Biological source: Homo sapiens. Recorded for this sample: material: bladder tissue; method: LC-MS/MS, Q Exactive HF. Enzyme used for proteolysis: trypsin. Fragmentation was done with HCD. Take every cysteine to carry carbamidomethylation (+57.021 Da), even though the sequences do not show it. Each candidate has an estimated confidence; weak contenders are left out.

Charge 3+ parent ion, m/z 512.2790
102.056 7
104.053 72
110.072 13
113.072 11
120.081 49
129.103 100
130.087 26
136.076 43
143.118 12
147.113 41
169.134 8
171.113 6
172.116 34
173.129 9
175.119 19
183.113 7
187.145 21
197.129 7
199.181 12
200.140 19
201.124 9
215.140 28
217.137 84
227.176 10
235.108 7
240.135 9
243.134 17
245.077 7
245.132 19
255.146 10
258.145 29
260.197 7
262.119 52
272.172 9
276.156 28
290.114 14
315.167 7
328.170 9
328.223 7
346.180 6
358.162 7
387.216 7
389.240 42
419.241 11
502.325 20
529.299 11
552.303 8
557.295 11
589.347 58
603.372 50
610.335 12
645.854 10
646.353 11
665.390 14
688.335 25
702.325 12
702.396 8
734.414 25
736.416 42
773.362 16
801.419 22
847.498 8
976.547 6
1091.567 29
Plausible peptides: {"MLAKDELMTILEK": "secure"}
Mods: none; Elemental formula: C67H119N15O21S2; Monoisotopic mass: 1533.8146 Da; Error: +0.3 ppm; Explained intensity: 62%; Protein: Origin recognition complex subunit 3 (ORC3, Q9UBD5); Taxon: Homo sapiens; Order not fixed by the main ion series: none
Explained peaks: 147.113 y1; 276.156 y2; 389.240 y3; 502.325 y4; 603.372 y5; 734.414 y6; 847.498 y7; 976.547 y8; 1091.567 y9; 610.335 y10^2; 645.854 y11^2; 702.396 y12^2; 245.132 b2; 688.335 b6; 801.419 b7; 129.103 y1-H2O; 130.087 y1-NH3; 258.145 y2-H2O; 217.137 a2; 187.145 int. TI-CO; 197.129 int. TI-H2O; 199.181 int. IL-CO; 200.140 int. AK; 215.140 int. TI; 227.176 int. IL; 243.134 int. EL; 245.077 int. DE; 315.167 int. AKD; 328.170 int. LMT-H2O; 328.223 int. TIL; 346.180 int. LMT; 358.162 int. DEL; 102.056 immonium E; 104.053 immonium M; 646.353 y11^2 iso1